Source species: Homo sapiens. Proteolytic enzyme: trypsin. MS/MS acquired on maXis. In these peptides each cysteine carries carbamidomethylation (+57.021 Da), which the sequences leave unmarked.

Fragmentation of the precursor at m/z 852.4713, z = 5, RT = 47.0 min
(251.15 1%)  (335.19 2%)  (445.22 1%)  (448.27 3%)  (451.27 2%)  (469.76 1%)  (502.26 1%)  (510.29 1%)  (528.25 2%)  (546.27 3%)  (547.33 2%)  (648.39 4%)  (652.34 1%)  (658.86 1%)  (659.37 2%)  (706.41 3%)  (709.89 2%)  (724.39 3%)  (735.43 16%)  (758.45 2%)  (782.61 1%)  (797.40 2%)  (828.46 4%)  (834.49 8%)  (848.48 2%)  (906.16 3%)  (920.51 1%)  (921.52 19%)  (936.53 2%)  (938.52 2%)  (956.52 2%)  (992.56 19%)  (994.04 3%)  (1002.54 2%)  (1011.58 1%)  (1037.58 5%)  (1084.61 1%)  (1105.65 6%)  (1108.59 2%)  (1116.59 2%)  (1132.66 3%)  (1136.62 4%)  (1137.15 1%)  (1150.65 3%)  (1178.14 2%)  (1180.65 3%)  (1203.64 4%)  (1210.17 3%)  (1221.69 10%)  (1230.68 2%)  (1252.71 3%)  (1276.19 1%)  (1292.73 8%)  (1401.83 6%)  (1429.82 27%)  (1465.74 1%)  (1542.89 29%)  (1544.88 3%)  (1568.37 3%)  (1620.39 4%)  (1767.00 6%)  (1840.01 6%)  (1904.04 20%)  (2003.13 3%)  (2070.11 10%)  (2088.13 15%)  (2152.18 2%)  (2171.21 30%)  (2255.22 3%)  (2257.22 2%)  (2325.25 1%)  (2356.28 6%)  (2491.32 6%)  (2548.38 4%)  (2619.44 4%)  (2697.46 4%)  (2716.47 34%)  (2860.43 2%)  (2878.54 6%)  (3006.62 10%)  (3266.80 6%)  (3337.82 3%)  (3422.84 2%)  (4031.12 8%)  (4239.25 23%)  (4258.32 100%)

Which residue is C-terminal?
Lysine, i.e. K.

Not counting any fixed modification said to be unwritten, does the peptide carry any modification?
Modifications to report: none.

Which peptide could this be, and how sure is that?
1. LLSHCLLVTLAAHLPAEFTPAVHASLDKFLASVSTVLTSK: firm

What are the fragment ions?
{"y3": 335.19, "y4": 448.27, "y6": 648.39, "y7": 735.43, "y8": 834.49, "y9": 921.52, "y10": 992.56, "y11": 1105.65, "y12": 1252.71, "y16++": 848.48, "y17": 1767.00, "y18": 1904.04, "y19": 2003.13, "y21": 2171.21, "y22++": 1136.62, "y23++": 1210.17, "y24": 2548.38, "y25": 2619.44, "y26": 2716.47, "y26+++": 906.16, "b4": 451.27, "b6": 724.39, "b8": 936.53, "b9": 1037.58, "b10": 1150.65, "b11": 1221.69, "b12": 1292.73, "b13": 1429.82, "b14": 1542.89, "b17": 1840.01, "b17++": 920.51, "b18++": 994.04, "b19": 2088.13, "b22++": 1178.14, "b27": 2878.54, "b28": 3006.62, "b30": 3266.80, "b31": 3337.82, "y22-NH3": 2255.22, "b9-H2O++": 510.29, "b10-H2O": 1132.66, "b13-H2O++": 706.41, "b19-H2O": 2070.11, "b29-H2O++": 1568.37, "prec": 4258.32}

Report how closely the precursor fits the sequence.
Calculated m/z: 852.4720; error: -0.8 ppm.

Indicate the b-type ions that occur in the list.
b4, b6, b8, b9, b10, b11, b12, b13, b14, b17, b18, b19, b22, b27, b28, b30 and b31.

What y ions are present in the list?
y3, y4, y6, y7, y8, y9, y10, y11, y12, y16, y17, y18, y19, y21, y22, y23, y24, y25 and y26.